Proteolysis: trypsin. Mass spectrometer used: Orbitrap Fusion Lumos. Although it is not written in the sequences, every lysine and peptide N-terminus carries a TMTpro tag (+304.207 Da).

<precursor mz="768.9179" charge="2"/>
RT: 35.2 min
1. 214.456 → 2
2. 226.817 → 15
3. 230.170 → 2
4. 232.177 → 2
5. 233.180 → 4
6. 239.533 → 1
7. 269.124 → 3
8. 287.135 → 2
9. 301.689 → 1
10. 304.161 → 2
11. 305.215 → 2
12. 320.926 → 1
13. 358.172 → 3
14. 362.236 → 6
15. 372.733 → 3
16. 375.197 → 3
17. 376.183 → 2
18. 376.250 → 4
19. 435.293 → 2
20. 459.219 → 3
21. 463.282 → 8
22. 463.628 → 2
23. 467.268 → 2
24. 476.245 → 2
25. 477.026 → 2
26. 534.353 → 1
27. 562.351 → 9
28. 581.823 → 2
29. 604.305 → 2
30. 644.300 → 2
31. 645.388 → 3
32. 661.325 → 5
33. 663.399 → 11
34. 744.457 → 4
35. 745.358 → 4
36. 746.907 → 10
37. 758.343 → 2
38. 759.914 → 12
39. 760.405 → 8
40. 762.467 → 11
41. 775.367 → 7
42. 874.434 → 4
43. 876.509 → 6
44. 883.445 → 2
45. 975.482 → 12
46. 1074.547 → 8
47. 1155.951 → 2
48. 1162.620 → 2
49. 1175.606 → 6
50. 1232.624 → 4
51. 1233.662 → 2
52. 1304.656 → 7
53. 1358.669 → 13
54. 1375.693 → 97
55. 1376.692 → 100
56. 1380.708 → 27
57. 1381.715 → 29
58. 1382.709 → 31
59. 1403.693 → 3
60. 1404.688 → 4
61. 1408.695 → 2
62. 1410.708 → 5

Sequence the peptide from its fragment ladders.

The precursor at m/z 768.9179 with charge 2+ has a neutral mass of 1535.821 Da.

From a start of water plus a proton (19.018), the y ions read from the C-terminal end:
y2 304.161: +285.143 = a gap that fits E + R, or V + W (order open)
y3 375.197: +71.036 = A
y4 476.245: +101.048 = T
y5 604.305: +128.060 = Q
y6 661.325: +57.020 = G
y7 775.367: +114.042 = N
y8 874.434: +99.067 = V
y9 975.482: +101.048 = T
y10 1074.547: +99.065 = V
y11 1175.606: +101.059 = T
MH+ exceeds the last y ion by 361.22, corresponding to G with the terminal +304.21

b ladder, read from the N-terminal end, beginning with a proton (1.007):
b1 362.236: +361.229 = G with the terminal +304.21
b2 463.282: +101.046 = T
b3 562.351: +99.069 = V
b4 663.399: +101.048 = T
b5 762.467: +99.068 = V
b6 876.509: +114.042 = N
b 1233.662: +357.153 = a gap (residues unknown)
Delta mass, final b ion to full peptide (MH+ minus water): 285.16 = a gap that fits E + R, or V + W (order open)

Together the steps give GTVTVNGQTA[285.143], with each open stretch written as its mass.

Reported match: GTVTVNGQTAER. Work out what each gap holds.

Gap 285.143 -> ER (285.144)
The peptide's calculated mass is 1535.823 Da.

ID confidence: 99%
What each peak is: 975.482: y9, 759.914: prec-H2O 2+, 663.399: b4, 762.467: b5, 562.351: b3, 463.282: b2, 760.405: prec-NH3 2+, 1074.547: y10, 775.367: y7, 1175.606: y11, 876.509: b6, 362.236: b1, 661.325: y6, 874.434: y8, 744.457: b5-H2O, 459.219: y4-NH3, 645.388: b4-H2O, 358.172: y3-NH3, 375.197: y3, 287.135: y2-NH3, 476.245: y4, 304.161: y2, 758.343: y7-NH3, 604.305: y5, 305.215: whole tag, 1233.662: b10, 644.300: y6-NH3, 534.353: a3